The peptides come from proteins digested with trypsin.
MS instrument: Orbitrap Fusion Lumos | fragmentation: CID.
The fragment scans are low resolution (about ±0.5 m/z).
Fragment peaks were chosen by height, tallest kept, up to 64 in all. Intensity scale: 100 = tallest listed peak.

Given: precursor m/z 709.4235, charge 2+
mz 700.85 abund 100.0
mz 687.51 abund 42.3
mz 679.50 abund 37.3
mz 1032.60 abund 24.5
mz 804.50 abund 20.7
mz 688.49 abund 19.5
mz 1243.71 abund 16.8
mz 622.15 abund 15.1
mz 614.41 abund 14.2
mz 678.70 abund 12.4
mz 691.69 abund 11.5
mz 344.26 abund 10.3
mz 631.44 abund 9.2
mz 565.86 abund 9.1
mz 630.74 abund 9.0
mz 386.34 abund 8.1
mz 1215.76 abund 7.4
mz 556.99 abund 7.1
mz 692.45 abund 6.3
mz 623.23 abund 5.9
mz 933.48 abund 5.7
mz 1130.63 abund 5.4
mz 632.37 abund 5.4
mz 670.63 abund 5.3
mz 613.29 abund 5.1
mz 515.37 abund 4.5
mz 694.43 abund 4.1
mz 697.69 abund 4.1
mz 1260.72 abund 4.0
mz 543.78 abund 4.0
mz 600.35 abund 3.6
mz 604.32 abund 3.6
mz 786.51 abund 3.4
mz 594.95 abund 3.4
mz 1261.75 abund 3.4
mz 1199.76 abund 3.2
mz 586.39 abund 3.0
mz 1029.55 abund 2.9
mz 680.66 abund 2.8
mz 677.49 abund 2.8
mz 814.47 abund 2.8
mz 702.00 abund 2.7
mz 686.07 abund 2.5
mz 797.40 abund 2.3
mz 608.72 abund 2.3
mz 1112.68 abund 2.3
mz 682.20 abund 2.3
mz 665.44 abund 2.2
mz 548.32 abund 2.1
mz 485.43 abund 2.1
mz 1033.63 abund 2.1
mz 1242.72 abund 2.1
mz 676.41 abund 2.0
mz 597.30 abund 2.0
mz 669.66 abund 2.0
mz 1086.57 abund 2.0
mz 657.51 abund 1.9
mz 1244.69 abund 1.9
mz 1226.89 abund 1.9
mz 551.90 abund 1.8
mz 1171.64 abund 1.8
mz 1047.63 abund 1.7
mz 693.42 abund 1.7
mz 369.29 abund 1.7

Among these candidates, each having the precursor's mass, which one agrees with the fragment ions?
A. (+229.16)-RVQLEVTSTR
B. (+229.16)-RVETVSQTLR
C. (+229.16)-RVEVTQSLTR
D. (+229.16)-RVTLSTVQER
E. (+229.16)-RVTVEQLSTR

Best fit: B
Matched b and y ion counts: 8 for A, 14 for B, 12 for C, 9 for D and 9 for E.

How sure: 99%
Assignments: 604.32 [y5]; 804.50 [y7]; 933.48 [y8]; 1032.60 [y9]; 386.34 [b1]; 485.43 [b2]; 614.41 [b3]; 814.47 [b5]; 1029.55 [b7]; 1130.63 [b8]; 565.86 [b8 2+]; 1243.71 [b9]; 797.40 [b5-NH3]; 1112.68 [b8-H2O]; 687.51 [a4]; 1215.76 [a9]; 700.85 [p-H2O 2+]; 1033.63 [y9 iso1]; 1244.69 [b9 iso1]